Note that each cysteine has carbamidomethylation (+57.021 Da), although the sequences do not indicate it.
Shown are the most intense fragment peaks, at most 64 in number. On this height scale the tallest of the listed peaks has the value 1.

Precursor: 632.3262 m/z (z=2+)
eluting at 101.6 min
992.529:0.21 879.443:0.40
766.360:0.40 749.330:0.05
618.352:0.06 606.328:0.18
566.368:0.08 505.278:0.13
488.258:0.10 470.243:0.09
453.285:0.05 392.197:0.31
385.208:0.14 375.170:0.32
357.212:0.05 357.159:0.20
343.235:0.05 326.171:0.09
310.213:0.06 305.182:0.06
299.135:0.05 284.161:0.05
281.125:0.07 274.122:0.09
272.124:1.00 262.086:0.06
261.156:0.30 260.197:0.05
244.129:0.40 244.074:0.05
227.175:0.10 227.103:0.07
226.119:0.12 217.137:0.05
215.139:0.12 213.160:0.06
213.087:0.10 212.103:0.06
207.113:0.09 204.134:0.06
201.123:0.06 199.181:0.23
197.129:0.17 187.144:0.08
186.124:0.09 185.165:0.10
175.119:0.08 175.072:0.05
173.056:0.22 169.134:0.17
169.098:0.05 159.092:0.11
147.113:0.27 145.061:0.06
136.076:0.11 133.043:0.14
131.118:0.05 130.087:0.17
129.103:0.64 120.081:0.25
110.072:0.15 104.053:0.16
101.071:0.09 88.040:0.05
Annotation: {"y1": 147.11, "y2": 261.16, "y3": 392.20, "y4": 505.28, "y5": 606.33, "y6": 766.36, "y7": 879.44, "y8": 992.53, "b2": 173.06, "b3": 272.12, "b4": 385.21, "y1-H2O": 129.10, "y1-NH3": 130.09, "y3-NH3": 375.17, "y4-NH3": 488.26, "y6-NH3": 749.33, "a1": 88.04, "a2": 145.06, "a3": 244.13, "a4": 357.21, "int(VI-CO)": 185.17, "int(TL-CO)": 187.14, "int(TL-H2O)": 197.13, "int(IL-CO)": 199.18, "int(VI)": 213.16, "int(TL)": 215.14, "int(IL)": 227.18, "int(CT-H2O)": 244.07, "int(CT)": 262.09, "int(LC)": 274.12, "immonium M": 104.05, "immonium C(cam)": 133.04}
Best hit: DGVILCTLMNK
Estimated confidence: 0.99
Other contenders: none close
PTMs: only the fixed ones; Mass error: +1.2 ppm; Explained intensity: 71%; Cleavages seen: 9 of 10; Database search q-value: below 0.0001; Organism: Mus musculus

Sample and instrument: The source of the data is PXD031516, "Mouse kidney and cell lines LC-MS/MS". The sample analysed here came from Mus musculus. Sample conditions: genotype: wild type. For digestion, trypsin was used. Fragmentation: HCD.